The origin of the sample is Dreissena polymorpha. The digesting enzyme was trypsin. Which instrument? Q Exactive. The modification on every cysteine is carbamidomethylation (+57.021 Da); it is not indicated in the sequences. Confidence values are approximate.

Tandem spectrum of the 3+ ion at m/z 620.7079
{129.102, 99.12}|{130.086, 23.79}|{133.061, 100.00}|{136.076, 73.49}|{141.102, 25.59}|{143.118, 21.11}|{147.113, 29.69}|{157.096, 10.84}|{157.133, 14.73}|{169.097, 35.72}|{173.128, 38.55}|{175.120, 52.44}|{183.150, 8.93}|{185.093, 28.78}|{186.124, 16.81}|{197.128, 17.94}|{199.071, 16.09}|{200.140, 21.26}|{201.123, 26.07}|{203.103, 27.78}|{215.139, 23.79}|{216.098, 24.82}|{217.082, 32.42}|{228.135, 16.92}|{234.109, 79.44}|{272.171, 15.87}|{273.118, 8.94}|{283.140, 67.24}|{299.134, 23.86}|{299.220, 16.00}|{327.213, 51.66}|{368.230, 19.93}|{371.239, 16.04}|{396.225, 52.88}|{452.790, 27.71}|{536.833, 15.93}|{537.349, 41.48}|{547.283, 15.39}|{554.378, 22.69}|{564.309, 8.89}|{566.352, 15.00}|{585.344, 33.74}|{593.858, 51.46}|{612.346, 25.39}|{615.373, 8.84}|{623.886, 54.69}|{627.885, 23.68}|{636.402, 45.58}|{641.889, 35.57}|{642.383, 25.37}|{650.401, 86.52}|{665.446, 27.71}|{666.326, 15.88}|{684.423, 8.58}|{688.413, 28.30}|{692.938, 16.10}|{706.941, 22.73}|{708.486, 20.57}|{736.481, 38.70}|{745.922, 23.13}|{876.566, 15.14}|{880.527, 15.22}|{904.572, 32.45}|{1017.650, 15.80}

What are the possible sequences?
RGIPLKAPAPANLILTTN, secure

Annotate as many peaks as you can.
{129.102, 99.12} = ?|{130.086, 23.79} = ?|{133.061, 100.00} = y1|{136.076, 73.49} = ?|{141.102, 25.59} = ?|{143.118, 21.11} = ?|{147.113, 29.69} = ?|{157.096, 10.84} = ?|{157.133, 14.73} = ?|{169.097, 35.72} = ?|{173.128, 38.55} = ?|{175.120, 52.44} = ?|{183.150, 8.93} = ?|{185.093, 28.78} = ?|{186.124, 16.81} = ?|{197.128, 17.94} = ?|{199.071, 16.09} = ?|{200.140, 21.26} = ?|{201.123, 26.07} = ?|{203.103, 27.78} = ?|{215.139, 23.79} = ?|{216.098, 24.82} = y2-18|{217.082, 32.42} = y2-17|{228.135, 16.92} = ?|{234.109, 79.44} = y2|{272.171, 15.87} = ?|{273.118, 8.94} = ?|{283.140, 67.24} = int(PAN)|{299.134, 23.86} = ?|{299.220, 16.00} = a3|{327.213, 51.66} = b3|{368.230, 19.93} = int(KAPA)|{371.239, 16.04} = ?|{396.225, 52.88} = int(PANL)|{452.790, 27.71} = b9^2+|{536.833, 15.93} = b11^2+|{537.349, 41.48} = b5|{547.283, 15.39} = ?|{554.378, 22.69} = ?|{564.309, 8.89} = ?|{566.352, 15.00} = ?|{585.344, 33.74} = b12-17^2+|{593.858, 51.46} = b12^2+|{612.346, 25.39} = ?|{615.373, 8.84} = ?|{623.886, 54.69} = ?|{627.885, 23.68} = ?|{636.402, 45.58} = ?|{641.889, 35.57} = b13-17^2+|{642.383, 25.37} = ?|{650.401, 86.52} = b13^2+|{665.446, 27.71} = b6|{666.326, 15.88} = ?|{684.423, 8.58} = ?|{688.413, 28.30} = ?|{692.938, 16.10} = ?|{706.941, 22.73} = b14^2+|{708.486, 20.57} = a7|{736.481, 38.70} = b7|{745.922, 23.13} = ?|{876.566, 15.14} = ?|{880.527, 15.22} = ?|{904.572, 32.45} = b9|{1017.650, 15.80} = ?

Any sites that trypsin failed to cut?
Number missed: 2, directly after R1 and K6.

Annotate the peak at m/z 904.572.
m/z 904.572 is due to b9, that is, the first 9 residues (RGIPLKAPA), charge 1+.

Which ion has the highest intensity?
Peak at m/z 133.061, assigned y1: the last residue (N), charge 1+.

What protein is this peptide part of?
Dihydropyrimidine dehydrogenase [NADP(+)] (DPMN_064055, A0A9D4CCY5), residues 1016 to 1033.